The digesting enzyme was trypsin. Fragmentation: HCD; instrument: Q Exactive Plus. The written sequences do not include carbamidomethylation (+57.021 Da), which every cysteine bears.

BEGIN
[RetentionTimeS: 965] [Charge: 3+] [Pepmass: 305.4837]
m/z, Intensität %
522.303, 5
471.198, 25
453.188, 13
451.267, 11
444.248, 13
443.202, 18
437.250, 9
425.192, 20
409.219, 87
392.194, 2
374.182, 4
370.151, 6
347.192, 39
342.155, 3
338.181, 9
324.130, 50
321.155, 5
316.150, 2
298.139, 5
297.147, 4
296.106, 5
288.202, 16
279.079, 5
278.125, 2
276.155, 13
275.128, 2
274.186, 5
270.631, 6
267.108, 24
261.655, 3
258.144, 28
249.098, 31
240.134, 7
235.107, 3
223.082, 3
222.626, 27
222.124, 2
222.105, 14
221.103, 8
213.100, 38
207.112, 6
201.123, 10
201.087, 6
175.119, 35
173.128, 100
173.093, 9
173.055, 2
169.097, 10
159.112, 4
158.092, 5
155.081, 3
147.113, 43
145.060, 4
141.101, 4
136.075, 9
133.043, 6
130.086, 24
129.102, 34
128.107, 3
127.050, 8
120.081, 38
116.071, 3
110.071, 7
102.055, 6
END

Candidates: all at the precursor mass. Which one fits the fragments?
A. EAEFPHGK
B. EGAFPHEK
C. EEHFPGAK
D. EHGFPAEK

It's D: EHGFPAEK.

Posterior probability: 99%
Matched peaks:
- a1, 102.055
- immonium H, 110.071
- immonium F, 120.081
- y1-H2O, 129.102
- y1-NH3, 130.086
- int. PA-CO, 141.101
- y1, 147.113
- int. PA, 169.097
- int. AE-CO, 173.093
- int. AE, 201.087
- y4++, 222.626
- b2-H2O, 249.098
- y2-H2O, 258.144
- b2, 267.108
- y2, 276.155
- int. PAE, 298.139
- b3, 324.130
- int. HGF, 342.155
- y3, 347.192
- a4, 443.202
- y4, 444.248
- b4-H2O, 453.188
- b4, 471.198